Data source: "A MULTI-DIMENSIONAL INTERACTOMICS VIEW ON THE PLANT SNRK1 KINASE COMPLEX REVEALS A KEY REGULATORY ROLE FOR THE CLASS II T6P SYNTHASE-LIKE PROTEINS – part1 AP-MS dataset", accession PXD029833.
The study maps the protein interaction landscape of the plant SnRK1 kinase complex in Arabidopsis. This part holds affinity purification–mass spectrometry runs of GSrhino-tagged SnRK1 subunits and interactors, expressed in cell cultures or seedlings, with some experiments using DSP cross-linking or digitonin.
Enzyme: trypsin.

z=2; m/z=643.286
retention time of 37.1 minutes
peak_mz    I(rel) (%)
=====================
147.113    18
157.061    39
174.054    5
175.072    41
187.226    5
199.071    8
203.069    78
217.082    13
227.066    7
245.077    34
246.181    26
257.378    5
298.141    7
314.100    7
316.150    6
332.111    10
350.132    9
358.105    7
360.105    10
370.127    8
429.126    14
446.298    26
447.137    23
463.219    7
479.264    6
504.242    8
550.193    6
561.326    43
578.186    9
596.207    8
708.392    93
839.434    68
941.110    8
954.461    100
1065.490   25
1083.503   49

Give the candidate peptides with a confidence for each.
SDEDMFDSIVK
Reliability: firm

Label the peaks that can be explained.
- y1, 147.11
- a2, 175.07
- b2, 203.07
- int DE-CO, 217.08
- int DE-H2O, 227.07
- int DE, 245.08
- y2, 246.18
- int DSI-H2O, 298.14
- b3-H2O, 314.10
- int DSI, 316.15
- b3, 332.11
- int FDS, 350.13
- int DED, 360.11
- b4-H2O, 429.13
- y4, 446.30
- b4, 447.14
- int FDSI, 463.22
- y5, 561.33
- y6, 708.39
- y7, 839.43
- y8, 954.46
- y9-H2O, 1065.49
- y9, 1083.50

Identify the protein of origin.
Probable alpha,alpha-trehalose-phosphate synthase [UDP-forming] 11 (TPS11, Q9ZV48), residues 780 to 790; the same sequence is also encoded elsewhere (other genes: 3).

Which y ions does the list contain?
y1, y2, y4, y5, y6, y7, y8 and y9.

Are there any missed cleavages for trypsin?
It has none.